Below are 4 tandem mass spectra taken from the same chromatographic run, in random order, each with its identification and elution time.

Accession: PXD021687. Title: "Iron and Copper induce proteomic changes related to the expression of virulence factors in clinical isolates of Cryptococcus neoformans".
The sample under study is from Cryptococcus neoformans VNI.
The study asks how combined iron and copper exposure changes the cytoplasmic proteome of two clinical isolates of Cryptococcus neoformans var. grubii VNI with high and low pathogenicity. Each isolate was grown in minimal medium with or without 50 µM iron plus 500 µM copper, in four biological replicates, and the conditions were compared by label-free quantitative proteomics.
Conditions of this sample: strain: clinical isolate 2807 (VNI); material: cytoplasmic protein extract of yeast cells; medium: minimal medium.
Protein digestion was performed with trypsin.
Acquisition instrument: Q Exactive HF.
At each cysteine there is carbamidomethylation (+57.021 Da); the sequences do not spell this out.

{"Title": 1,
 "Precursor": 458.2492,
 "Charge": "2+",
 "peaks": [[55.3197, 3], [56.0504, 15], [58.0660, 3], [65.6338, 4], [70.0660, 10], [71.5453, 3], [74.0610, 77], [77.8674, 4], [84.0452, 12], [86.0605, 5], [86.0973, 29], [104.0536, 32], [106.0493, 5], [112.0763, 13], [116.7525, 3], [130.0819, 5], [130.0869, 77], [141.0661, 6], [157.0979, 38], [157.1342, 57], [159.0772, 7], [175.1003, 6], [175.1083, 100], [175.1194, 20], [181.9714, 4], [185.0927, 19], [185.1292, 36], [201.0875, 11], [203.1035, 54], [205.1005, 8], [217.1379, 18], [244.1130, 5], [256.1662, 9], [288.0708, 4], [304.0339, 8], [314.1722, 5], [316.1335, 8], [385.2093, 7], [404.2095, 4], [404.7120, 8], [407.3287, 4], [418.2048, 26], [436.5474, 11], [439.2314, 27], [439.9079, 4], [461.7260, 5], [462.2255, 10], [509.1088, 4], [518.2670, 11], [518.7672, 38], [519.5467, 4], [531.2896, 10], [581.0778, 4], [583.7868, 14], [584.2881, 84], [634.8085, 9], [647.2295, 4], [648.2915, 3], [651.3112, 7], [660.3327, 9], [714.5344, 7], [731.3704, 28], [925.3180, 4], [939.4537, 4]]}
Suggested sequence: AIAELGADR
Match probability: 99%
Labelled peaks: 175.1194 is y1 | 418.2048 is y4 | 531.2896 is y5 | 660.3327 is y6 | 731.3704 is y7 | 185.1292 is b2 | 256.1662 is b3 | 385.2093 is b4 | 157.1342 is a2 | 314.1722 is internal IAE | 84.0452 is immonium E-H2O | 86.0973 is immonium L/I
tR = 38.9 min

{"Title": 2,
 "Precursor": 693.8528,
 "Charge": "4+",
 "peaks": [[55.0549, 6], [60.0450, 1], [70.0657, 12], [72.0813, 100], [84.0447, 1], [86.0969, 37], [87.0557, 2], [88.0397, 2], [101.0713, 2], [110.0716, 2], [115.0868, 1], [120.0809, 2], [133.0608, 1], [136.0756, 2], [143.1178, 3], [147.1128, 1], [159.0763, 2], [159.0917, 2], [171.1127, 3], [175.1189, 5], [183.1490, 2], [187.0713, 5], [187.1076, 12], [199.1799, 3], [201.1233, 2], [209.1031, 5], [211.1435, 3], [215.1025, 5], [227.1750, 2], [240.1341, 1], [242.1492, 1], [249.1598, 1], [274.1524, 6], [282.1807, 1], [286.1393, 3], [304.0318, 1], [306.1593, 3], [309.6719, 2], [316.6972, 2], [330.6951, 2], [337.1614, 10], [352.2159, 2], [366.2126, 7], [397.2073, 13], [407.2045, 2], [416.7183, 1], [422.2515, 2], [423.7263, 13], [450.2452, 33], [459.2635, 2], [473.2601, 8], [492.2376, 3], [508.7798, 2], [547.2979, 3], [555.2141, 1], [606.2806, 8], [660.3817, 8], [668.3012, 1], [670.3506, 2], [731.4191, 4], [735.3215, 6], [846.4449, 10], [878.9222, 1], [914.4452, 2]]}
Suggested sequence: AHQIPLADVASNSEHLQLLENWMR
Match probability: 99%
Labelled peaks: 175.1189 is y1 | 306.1593 is y2 | 492.2376 is y3 | 606.2806 is y4 | 735.3215 is y5 | 670.3506 is y10^2 | 878.9222 is y14^2 | 914.4452 is y15^2 | 209.1031 is b2 | 337.1614 is b3 | 450.2452 is b4 | 547.2979 is b5 | 274.1524 is b5^2 | 660.3817 is b6 | 330.6951 is b6^2 | 731.4191 is b7 | 366.2126 is b7^2 | 846.4449 is b8 | 423.7263 is b8^2 | 473.2601 is b9^2 | 508.7798 is b10^2 | 422.2515 is a4 | 143.1178 is internal VA-CO | 159.0763 is internal AS | 171.1127 is internal VA | 183.1490 is internal IP-CO | 187.0713 is internal AD | 187.1076 is internal DV-CO | 199.1799 is internal LL-CO | 211.1435 is internal IP | 215.1025 is internal DV | 227.1750 is internal LL | 242.1492 is internal QI | 282.1807 is internal PLA | 286.1393 is internal ADV | 397.2073 is internal PLAD | 60.0450 is immonium S | 70.0657 is immonium P | 72.0813 is immonium V | 84.0447 is immonium E-H2O | 86.0969 is immonium L/I | 87.0557 is immonium N | 88.0397 is immonium D | 101.0713 is immonium Q | 110.0716 is immonium H | 159.0917 is immonium W
tR = 115.3 min

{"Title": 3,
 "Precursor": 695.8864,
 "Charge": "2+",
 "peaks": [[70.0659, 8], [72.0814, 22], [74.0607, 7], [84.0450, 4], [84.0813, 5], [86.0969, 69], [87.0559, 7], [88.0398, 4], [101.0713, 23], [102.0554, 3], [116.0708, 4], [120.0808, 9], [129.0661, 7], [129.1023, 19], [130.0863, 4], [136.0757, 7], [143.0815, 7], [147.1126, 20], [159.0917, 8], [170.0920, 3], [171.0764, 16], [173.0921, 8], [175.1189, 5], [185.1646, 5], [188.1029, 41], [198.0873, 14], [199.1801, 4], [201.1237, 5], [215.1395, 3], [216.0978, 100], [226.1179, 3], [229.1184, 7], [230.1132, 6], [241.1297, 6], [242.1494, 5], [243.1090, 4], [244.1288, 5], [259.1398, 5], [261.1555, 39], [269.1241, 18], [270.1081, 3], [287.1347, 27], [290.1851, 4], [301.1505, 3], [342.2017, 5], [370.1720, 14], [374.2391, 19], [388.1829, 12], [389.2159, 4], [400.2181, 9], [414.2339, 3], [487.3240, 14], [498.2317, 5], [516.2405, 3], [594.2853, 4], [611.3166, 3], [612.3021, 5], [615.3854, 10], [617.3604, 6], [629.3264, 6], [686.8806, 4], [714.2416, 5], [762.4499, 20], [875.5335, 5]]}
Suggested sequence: NTATQLFQLLNK
Match probability: 99%
Labelled peaks: 147.1126 is y1 | 261.1555 is y2 | 374.2391 is y3 | 487.3240 is y4 | 615.3854 is y5 | 762.4499 is y6 | 875.5335 is y7 | 216.0978 is b2 | 287.1347 is b3 | 388.1829 is b4 | 516.2405 is b5 | 629.3264 is b6 | 129.1023 is y1-H2O | 130.0863 is y1-NH3 | 244.1288 is y2-NH3 | 198.0873 is b2-H2O | 269.1241 is b3-H2O | 270.1081 is b3-NH3 | 370.1720 is b4-H2O | 498.2317 is b5-H2O | 611.3166 is b6-H2O | 612.3021 is b6-NH3 | 87.0559 is a1 | 188.1029 is a2 | 259.1398 is a3 | 686.8806 is precursor-H2O^2 | 173.0921 is internal TA | 230.1132 is internal TQ | 242.1494 is internal QL | 301.1505 is internal ATQ | 389.2159 is internal QLF | 414.2339 is internal ATQL | 74.0607 is immonium T | 84.0450 is immonium Q-NH3 | 84.0813 is immonium K-NH3 | 86.0969 is immonium L/I | 101.0713 is immonium Q | 120.0808 is immonium F
tR = 119.1 min

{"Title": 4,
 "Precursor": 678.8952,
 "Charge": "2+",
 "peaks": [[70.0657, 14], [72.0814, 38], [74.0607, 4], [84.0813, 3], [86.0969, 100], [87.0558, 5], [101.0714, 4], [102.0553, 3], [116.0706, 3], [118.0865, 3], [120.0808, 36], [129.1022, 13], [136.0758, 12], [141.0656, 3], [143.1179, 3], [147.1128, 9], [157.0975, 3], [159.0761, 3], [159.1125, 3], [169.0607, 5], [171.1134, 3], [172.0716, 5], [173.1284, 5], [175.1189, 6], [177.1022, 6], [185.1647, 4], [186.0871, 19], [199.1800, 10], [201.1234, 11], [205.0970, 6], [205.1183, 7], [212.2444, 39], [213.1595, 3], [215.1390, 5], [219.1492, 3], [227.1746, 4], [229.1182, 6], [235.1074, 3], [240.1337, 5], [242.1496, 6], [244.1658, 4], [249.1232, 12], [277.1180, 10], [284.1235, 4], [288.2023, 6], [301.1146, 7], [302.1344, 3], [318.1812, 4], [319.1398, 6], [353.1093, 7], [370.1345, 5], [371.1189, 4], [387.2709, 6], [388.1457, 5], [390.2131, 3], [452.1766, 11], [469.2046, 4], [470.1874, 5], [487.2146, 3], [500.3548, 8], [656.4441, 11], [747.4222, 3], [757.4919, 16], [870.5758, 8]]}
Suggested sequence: ANDSVITGVLVLR
Match probability: 99%
Labelled peaks: 175.1189 is y1 | 288.2023 is y2 | 387.2709 is y3 | 500.3548 is y4 | 656.4441 is y6 | 757.4919 is y7 | 870.5758 is y8 | 186.0871 is b2 | 301.1146 is b3 | 388.1457 is b4 | 487.2146 is b5 | 169.0607 is b2-NH3 | 370.1345 is b4-H2O | 371.1189 is b4-NH3 | 469.2046 is b5-H2O | 470.1874 is b5-NH3 | 129.1022 is internal GV-CO | 141.0656 is internal TG-H2O | 157.0975 is internal GV | 159.0761 is internal TG | 185.1647 is internal VI-CO | 213.1595 is internal VI | 215.1390 is internal IT | 284.1235 is internal DSV-H2O | 302.1344 is internal DSV | 72.0814 is immonium V | 74.0607 is immonium T | 86.0969 is immonium L/I | 87.0558 is immonium N
tR = 101.7 min